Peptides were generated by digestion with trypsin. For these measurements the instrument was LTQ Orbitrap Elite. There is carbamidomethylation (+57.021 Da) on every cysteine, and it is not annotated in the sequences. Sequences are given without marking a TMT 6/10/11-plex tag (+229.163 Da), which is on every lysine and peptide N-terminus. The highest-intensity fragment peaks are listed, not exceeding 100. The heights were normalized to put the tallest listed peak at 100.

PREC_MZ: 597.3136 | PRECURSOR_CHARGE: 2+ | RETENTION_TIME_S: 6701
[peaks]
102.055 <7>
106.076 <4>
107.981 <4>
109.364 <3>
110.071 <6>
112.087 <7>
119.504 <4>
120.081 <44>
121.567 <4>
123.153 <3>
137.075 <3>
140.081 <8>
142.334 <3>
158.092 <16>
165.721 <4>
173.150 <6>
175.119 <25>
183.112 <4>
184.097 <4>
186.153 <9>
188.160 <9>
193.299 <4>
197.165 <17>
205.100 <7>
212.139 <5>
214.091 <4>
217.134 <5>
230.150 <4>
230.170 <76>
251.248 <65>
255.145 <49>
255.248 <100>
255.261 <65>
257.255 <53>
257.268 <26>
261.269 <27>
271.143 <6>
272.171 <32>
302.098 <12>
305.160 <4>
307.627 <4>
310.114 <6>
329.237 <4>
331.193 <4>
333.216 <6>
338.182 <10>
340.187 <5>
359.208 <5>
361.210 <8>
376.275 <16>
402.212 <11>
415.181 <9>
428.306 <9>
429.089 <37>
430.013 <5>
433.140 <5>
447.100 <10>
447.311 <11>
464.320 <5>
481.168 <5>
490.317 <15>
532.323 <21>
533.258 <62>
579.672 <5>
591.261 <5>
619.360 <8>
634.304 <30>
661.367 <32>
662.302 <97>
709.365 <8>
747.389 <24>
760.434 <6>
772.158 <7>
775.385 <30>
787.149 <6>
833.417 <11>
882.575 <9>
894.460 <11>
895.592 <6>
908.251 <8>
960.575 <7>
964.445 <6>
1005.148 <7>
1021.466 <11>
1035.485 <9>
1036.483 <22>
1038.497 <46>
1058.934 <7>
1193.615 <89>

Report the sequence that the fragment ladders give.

Precursor m/z 597.3136, charge 2+, neutral mass 1192.613 Da.

The y-ion series, read from the C-terminus, with a start of 19.018 (water plus a proton):
y1 175.119: +156.101 = R
y2 272.171: +97.052 = P
y4 532.323: +260.152 = a gap consistent with F + L/I
y5 661.367: +129.044 = E
y7 833.417: +172.050 = a gap consistent with D + G
Remainder from the last y ion to MH+: 360.20 = M with the terminal +229.16

b series, read from the N-terminus, starting from a proton (1.007):
b1 361.210: +360.203 = M with the terminal +229.16
b3 533.258: +172.048 = a gap consistent with D + G
b4 662.302: +129.044 = E
b5 775.385: +113.083 = L/I
How far from the last b ion to MH+ minus water? 400.22 = residues left unassigned

Given the precursor mass, the b ion at 775.385 and the y ion at 272.171 break bonds that are 147.07 apart: F

The steps fix M(172.048 Da)ELFPR, where a mass stands for residues that they leave open. Each L may be isoleucine.

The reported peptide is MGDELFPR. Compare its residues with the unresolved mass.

172.048 = GD (calculated 172.048)
Calculated mass 1192.611 Da; observed 1192.613 Da.

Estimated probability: 99%
Peak annotations: 175.119 -> y1, 272.171 -> y2, 532.323 -> y4, 661.367 -> y5, 833.417 -> y7, 361.210 -> b1, 533.258 -> b3, 662.302 -> b4, 775.385 -> b5, 158.092 -> y1-NH3, 255.145 -> y2-NH3, 402.212 -> y3-NH3, 333.216 -> a1, 634.304 -> a4, 747.389 -> a5, 1193.615 -> p, 302.098 -> internal GDE, 415.181 -> internal GDEL, 102.055 -> immonium E, 112.087 -> immonium R-NH3, 120.081 -> immonium F, 230.170 -> intact tag